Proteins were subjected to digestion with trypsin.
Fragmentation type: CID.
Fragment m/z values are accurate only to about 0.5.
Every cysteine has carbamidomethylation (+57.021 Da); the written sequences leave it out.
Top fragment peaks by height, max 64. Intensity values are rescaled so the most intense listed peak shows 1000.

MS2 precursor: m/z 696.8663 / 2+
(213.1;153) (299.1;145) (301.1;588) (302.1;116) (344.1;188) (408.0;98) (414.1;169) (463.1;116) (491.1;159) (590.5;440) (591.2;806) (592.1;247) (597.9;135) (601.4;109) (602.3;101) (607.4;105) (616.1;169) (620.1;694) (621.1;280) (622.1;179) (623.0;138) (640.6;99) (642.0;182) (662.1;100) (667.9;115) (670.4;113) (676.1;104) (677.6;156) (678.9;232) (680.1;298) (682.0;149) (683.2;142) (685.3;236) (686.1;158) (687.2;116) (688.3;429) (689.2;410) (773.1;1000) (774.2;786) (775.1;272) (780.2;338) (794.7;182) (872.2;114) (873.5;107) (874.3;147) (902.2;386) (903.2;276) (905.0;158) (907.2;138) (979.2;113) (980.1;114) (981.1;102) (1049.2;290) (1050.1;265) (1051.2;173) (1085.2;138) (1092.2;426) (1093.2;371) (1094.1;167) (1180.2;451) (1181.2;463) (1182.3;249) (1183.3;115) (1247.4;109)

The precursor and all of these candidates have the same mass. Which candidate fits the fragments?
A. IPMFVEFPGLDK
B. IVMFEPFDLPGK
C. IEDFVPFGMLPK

IVMFEPFDLPGK, listed as B. How many b and y ions match? 6 for A, 15 for B and 2 for C.

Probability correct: 0.99
Marked peaks:
| m/z | ion |
|---|---|
| 213.1 | b2 |
| 301.1 | y3 |
| 344.1 | b3 |
| 414.1 | y4 |
| 463.1 | a4 |
| 491.1 | b4 |
| 591.2 | y10++ |
| 620.1 | b5 |
| 621.1 | b5 13C |
| 676.1 | y6 |
| 773.1 | y7 |
| 902.2 | y8 |
| 903.2 | y8 13C |
| 979.2 | b8 |
| 1049.2 | y9 |
| 1092.2 | b9 |
| 1093.2 | b9 13C |
| 1180.2 | y10 |